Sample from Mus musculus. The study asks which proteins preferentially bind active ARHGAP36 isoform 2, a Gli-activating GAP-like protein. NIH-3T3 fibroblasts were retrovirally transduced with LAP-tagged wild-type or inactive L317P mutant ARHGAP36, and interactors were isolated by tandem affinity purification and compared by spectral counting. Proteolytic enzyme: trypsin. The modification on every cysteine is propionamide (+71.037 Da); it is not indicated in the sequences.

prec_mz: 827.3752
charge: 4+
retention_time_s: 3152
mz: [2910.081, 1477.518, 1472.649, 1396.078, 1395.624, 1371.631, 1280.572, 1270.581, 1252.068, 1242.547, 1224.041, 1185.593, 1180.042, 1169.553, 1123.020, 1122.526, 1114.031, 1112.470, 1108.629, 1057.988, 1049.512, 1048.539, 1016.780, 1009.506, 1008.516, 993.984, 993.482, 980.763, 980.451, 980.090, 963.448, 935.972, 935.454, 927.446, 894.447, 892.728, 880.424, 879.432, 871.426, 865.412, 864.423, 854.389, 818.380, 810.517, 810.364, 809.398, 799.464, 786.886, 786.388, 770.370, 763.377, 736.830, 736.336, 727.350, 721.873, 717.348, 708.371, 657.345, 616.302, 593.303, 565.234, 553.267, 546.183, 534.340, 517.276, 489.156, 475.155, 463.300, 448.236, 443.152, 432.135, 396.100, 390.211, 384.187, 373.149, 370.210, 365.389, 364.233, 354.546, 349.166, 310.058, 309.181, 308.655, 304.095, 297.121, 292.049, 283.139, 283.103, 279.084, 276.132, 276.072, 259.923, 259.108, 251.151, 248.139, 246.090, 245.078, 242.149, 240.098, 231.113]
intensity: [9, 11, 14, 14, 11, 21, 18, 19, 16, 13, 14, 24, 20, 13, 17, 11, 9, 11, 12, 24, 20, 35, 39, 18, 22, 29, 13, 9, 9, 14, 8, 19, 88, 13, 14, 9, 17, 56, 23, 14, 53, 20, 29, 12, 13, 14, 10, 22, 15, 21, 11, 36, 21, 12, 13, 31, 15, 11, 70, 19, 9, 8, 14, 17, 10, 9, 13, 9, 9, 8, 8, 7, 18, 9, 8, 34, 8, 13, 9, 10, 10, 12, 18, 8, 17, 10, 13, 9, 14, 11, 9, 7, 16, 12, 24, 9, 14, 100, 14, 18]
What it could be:
#1 IQQFDDGGSDEEDIWEEKHIAFTPESQR	99%
Modifications: none
Molecular formula: C143H208N38O53
Calculated monoisotopic mass: 3305.4749 Da
Precursor error: -1.0 ppm
Explained intensity: 46%
Bond coverage: 20 of 27
Protein match: Serine/threonine-protein phosphatase 6 regulatory subunit 3 (Ppp6r3, Q922D4)
Order not shown by the fragments: I1-Q2, G8-S9, P24-E25, S26-R28
Peak labels: 242.149 = b2 | 245.078 = int DE | 248.139 = int QF-CO | 251.151 = int HI | 276.132 = int QF | 308.655 = y5++ | 370.210 = b3 | 390.211 = y3 | 517.276 = b4 | 593.303 = y10++ | 616.302 = y5 | 657.345 = y11++ | 717.348 = y6 | 721.873 = y12++ | 786.388 = y13++ | 786.886 = y13++ isotope | 864.423 = y7 | 879.432 = y14++ | 935.454 = y8 | 935.972 = y15++ | 993.482 = y16++ | 993.984 = y16++ isotope | 1048.539 = y9 | 1122.526 = y18++ | 1123.020 = y18++ isotope | 1180.042 = y19++ | 1185.593 = y10 | 1252.068 = y21++ | 1280.572 = y22++